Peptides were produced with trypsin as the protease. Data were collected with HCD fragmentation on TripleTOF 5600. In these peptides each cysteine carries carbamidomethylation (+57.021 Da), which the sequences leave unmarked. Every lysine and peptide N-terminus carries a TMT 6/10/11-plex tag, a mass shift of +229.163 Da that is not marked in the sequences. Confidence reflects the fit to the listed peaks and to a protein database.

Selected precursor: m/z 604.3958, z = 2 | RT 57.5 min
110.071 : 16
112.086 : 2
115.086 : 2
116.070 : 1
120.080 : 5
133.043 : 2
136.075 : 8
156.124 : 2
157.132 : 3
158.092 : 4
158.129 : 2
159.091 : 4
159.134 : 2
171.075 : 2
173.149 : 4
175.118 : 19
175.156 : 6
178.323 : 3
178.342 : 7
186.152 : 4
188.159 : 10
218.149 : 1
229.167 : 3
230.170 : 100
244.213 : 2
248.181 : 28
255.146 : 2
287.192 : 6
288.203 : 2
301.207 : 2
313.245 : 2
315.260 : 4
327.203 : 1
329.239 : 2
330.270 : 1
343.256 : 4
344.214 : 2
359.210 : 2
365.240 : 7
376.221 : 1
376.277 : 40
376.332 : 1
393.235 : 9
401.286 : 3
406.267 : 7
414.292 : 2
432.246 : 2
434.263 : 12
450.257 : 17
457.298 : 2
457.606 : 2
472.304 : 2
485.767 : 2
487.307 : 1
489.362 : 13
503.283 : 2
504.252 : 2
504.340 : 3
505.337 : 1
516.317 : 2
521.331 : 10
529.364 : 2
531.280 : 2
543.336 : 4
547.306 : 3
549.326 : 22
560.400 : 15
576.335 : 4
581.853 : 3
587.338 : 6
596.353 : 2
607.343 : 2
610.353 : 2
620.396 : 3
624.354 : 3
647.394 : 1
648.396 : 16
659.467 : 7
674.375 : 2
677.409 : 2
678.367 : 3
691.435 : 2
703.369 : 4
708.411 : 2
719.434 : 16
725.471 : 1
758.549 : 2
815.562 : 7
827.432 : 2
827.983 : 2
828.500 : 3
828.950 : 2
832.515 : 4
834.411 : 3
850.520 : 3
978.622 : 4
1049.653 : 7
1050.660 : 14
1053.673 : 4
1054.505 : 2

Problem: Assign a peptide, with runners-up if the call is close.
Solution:
1) YGVVALK - very high

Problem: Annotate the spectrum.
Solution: {"y1+ +K": 376.277, "y2+ +L": 489.362, "y3+ +A": 560.400, "y4+ +V": 659.467, "y6+ +GV": 815.562, "b1+ +Y": 393.235, "b2+ +G": 450.257, "b3+ +V": 549.326, "b4+ +V": 648.396, "b5+ +A": 719.434, "b6+ +L": 832.515, "b2-H2O+": 432.246, "a1+": 365.240, "a3+": 521.331, "a4+": 620.396, "a5+": 691.435, "internal GVVA": 327.203, "imm(Y)": 136.075, "whole tag": 230.170}